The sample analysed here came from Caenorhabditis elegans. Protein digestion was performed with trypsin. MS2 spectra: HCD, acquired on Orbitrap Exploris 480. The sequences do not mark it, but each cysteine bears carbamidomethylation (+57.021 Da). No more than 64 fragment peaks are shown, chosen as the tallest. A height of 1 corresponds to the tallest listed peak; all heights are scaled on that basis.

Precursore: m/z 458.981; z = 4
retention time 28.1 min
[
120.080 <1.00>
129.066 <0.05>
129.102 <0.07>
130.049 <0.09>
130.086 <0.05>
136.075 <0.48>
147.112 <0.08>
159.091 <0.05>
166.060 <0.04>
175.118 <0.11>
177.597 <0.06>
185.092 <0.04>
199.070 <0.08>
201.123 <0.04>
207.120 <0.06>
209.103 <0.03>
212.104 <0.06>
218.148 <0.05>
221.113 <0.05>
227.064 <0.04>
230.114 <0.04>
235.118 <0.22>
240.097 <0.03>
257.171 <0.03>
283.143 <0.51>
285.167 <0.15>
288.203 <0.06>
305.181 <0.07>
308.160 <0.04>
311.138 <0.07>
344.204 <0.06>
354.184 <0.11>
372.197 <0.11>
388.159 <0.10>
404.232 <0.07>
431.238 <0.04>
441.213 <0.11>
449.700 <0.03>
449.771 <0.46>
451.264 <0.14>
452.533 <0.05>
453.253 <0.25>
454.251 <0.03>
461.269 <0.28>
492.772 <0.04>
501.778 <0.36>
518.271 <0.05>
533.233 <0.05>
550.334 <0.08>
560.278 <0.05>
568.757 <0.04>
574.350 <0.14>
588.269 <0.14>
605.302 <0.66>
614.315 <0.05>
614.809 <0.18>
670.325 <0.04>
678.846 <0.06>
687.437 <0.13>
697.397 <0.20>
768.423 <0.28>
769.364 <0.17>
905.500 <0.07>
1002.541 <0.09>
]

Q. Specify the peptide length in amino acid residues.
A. The peptide is 15 residues long.

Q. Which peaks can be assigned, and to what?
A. 175.118: y_1, 288.203: y_2, 451.264: y_3, 550.334: y_4, 697.397: y_5, 905.500: y_7, 453.253: y_7^2, 1002.541: y_8, 501.778: y_8^2, 285.167: b_2, 372.197: b_3, 588.269: b_5, 533.233: b_9^2, 568.757: b_10^2, 614.315: y_10-H2O^2, 614.809: y_10-NH3^2, 678.846: y_11-H2O^2, 354.184: b_3-H2O, 177.597: b_3-H2O^2, 441.213: b_4-H2O, 221.113: b_4-H2O^2, 257.171: a_2, 344.204: a_3, 560.278: a_5, 209.103: int. HA, 235.118: int. PH, 120.080: imm. F, 136.075: imm. Y

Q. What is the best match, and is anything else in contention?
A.
1. RQSSEQDPHAFVYIR (0.99)

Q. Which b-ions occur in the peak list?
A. b2, b3, b5, b9 and b10.

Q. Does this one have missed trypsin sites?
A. 1 (after R1).

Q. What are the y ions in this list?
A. y1, y2, y3, y4, y5, y7 and y8.